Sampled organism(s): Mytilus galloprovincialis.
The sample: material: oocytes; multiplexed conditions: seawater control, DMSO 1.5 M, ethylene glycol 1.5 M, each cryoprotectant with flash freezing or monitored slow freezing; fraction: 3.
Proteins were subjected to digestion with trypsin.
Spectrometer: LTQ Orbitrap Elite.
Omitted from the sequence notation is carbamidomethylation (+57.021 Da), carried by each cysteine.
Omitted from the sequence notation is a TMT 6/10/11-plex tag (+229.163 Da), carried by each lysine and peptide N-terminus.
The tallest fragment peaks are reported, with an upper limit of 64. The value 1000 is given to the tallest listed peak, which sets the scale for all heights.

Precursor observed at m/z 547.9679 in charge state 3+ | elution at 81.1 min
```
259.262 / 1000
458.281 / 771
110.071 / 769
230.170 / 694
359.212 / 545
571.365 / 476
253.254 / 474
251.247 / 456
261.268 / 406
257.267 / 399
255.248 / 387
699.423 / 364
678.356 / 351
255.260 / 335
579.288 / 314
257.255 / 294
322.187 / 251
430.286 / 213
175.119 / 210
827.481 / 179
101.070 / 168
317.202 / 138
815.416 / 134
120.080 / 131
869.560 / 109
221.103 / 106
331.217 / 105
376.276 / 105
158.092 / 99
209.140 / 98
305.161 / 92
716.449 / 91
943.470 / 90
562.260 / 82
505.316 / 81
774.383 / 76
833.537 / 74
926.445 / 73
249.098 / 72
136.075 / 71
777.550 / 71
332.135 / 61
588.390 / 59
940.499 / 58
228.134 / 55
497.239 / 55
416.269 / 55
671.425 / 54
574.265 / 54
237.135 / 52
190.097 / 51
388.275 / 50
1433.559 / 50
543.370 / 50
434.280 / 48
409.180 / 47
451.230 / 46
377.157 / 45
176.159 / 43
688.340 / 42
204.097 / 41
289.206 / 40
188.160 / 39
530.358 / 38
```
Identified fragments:
- 101.07: imm Q
- 110.07: imm H
- 120.08: imm F
- 158.09: y1-NH3
- 175.12: y1
- 209.14: HV-CO internal
- 228.13: VQ internal
- 230.17: tag ion
- 237.14: HV internal
- 305.16: y2-NH3
- 322.19: y2
- 331.22: a1
- 359.21: b1
- 430.29: a2
- 451.23: y3
- 458.28: b2
- 543.37: a3
- 562.26: y4-NH3
- 571.37: b3
- 579.29: y4
- 671.43: a4
- 678.36: y5
- 699.42: b4
- 815.42: y6
- 827.48: b5
- 926.45: y7-NH3
- 943.47: y7
Best match: EVIQQHVQEFR (0.99)
Matched intensity: 54% | Backbone bonds with an ion: 10 of 10 | From protein: Catenin alpha-like (AM593_09230, A0A3L5TRQ9) | Measured neutral mass: 1640.882 Da | Residues whose order the peaks leave open: none